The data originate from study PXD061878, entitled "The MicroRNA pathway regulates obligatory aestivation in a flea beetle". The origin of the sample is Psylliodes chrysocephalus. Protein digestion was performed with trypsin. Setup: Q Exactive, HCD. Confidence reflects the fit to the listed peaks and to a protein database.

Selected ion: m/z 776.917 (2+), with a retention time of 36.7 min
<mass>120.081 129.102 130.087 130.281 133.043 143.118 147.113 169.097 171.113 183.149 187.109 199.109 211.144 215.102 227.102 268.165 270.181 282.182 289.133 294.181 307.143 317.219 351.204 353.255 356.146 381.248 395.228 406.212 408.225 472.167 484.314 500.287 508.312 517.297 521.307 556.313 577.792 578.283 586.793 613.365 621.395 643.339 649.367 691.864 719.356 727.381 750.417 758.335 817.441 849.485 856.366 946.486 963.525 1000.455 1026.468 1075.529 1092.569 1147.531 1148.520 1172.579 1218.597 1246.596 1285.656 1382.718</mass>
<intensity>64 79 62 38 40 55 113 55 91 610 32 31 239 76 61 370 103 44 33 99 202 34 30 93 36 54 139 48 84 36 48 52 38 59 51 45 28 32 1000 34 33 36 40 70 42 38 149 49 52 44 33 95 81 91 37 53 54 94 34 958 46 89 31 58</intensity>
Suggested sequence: VAPIPEENSVAEGIK 0.99
PTMs: none; Cleavages seen: 10 of 14; Measured neutral mass: 1551.819 Da; Residues the ladder does not order: N8-V10, A11-E12, G13-I14
Annotation:
  586.793 y11++
  1172.579 y11+
  183.149 internal PI-CO
  268.165 b3+
  211.144 internal PI
  147.113 y1+
  946.486 y9+
  353.255 a4+
  171.113 b2+
  129.102 y1-H2O+
  691.864 y13++
  130.087 y1-NH3+
  227.102 internal PE
  517.297 y5+
  1382.718 y13+
  143.118 a2+
  169.097 internal AP
  381.248 b4+
  1075.529 y10+
  817.441 y8+
  1218.597 b12-H2O+
  282.182 internal API
  727.381 y14++
  643.339 y12++
  356.146 internal PEE
  317.219 y3+
  578.283 y11-NH3++
  187.109 internal SV
  1285.656 y12+
  199.109 internal PE-CO
  577.792 y11-H2O++